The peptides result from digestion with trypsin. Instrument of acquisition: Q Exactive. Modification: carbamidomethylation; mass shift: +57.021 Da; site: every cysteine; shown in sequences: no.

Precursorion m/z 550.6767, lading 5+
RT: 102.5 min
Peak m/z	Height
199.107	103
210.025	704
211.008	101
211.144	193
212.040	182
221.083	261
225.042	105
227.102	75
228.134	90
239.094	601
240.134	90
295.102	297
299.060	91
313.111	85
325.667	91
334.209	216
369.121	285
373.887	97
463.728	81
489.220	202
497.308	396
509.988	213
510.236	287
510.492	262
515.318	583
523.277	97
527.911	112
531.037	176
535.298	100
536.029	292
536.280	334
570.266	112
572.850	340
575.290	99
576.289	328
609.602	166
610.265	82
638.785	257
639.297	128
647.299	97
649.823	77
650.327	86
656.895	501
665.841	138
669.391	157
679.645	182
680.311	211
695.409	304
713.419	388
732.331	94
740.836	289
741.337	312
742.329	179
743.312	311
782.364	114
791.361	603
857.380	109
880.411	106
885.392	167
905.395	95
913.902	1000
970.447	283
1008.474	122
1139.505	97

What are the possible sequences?
KLTATPTPLGGMTGFHMQTEDRTMK 0.99

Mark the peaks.
y(16)²⁺ = 913.902 | y(13)²⁺ = 791.361 | b(5) = 515.318 | b(5)-H2O = 497.308 | b(7) = 713.419 | y(12)²⁺ isotope = 741.337 | b(7)-H2O = 695.409 | y(12)²⁺ = 740.836 | y(17)²⁺ = 970.447 | y(10)²⁺ = 638.785 | int PL = 211.144 | y(18)³⁺ = 679.645 | y(15)²⁺ = 885.392 | y(16)³⁺ = 609.602 | y(8) = 1008.474 | y(13)-H2O²⁺ = 782.364 | y(13)³⁺ = 527.911 | y(9)²⁺ = 570.266 | y(7) = 880.411 | int TP = 199.107 | y(4) = 535.298 | y(17)³⁺ = 647.299 | y(9) = 1139.505 | y(16)-NH3²⁺ = 905.395 | y(12)-NH3²⁺ = 732.331 | y(5)²⁺ = 325.667 | int LGG = 228.134 | y(5) = 650.327

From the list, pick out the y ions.
y4, y5, y7, y8, y9, y10, y12, y13, y15, y16, y17 and y18.